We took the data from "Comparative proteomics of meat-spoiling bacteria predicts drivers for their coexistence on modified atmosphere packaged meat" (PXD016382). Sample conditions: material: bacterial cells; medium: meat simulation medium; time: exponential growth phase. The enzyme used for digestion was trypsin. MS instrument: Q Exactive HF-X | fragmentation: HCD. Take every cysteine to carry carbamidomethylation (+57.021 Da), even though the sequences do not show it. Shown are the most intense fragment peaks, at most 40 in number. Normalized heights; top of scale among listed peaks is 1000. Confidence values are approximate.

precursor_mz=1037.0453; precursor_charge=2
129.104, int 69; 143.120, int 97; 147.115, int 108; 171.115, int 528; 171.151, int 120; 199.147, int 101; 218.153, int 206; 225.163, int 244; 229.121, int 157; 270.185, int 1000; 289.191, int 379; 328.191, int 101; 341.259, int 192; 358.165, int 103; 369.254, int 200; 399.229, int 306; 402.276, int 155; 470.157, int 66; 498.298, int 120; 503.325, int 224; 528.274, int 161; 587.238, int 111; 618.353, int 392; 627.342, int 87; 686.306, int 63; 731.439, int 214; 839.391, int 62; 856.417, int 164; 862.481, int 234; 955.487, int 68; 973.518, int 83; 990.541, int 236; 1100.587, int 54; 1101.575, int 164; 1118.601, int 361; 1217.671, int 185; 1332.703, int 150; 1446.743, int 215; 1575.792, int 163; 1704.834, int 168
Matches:
1. VAVVEENDVQQMIDTLAAK	almost certain, 99%
Backbone bonds with an ion: 17 of 18
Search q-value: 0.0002
Protein: Aldehyde-alcohol dehydrogenase (adhE, A0AAW9JXB7)
Residues: 10-28
Protein's organism: Carnobacterium maltaromaticum
Neutral mass: 2072.076 Da
Assignments:
129.10,y1-H2O
143.12,a2
147.12,y1
171.12,b2
171.15,int VV-CO
199.15,int VV
218.15,y2
229.12,int VE
270.19,b3
289.19,y3
328.19,int VVE
341.26,a4
358.17,int VEE
369.25,b4
399.23,int AVVE
402.28,y4
498.30,b5
503.33,y5
618.35,y6
627.34,b6
731.44,y7
839.39,b8-NH3
856.42,b8
862.48,y8
955.49,b9
973.52,y9-NH3
990.54,y9
1100.59,y10-H2O
1101.58,y10-NH3
1118.60,y10
1217.67,y11
1332.70,y12
1446.74,y13
1575.79,y14
1704.83,y15